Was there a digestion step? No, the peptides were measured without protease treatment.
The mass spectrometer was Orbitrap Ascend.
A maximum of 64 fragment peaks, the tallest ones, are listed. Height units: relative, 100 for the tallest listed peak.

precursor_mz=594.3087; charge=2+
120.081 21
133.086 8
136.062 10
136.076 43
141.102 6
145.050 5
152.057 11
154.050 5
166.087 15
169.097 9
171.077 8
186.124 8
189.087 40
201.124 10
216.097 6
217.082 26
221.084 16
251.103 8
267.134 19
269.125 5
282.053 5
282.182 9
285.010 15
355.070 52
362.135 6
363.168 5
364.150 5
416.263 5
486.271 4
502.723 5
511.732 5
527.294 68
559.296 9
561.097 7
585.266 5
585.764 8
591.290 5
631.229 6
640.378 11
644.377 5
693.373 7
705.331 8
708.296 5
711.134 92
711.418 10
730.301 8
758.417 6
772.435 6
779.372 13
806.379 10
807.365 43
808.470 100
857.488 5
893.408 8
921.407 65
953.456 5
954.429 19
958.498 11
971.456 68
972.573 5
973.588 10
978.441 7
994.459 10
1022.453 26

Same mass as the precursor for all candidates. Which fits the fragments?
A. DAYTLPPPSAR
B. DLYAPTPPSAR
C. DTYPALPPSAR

Option C.

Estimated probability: 99%
Annotation: 136.076 imm(Y), 189.087 a2, 217.082 b2, 282.182 int(PAL), 362.135 b3-H2O, 486.271 y9²⁺, 527.294 y5, 640.378 y6, 711.418 y7, 808.470 y8
Another precursor seems to contribute: SEYDRGVNTF (2+, m/z 594.27): 166.087 y1, 267.134 y2, 693.373 y6, 708.296 b6, 807.365 b7, 921.407 b8, 971.456 y8, 1022.453 b9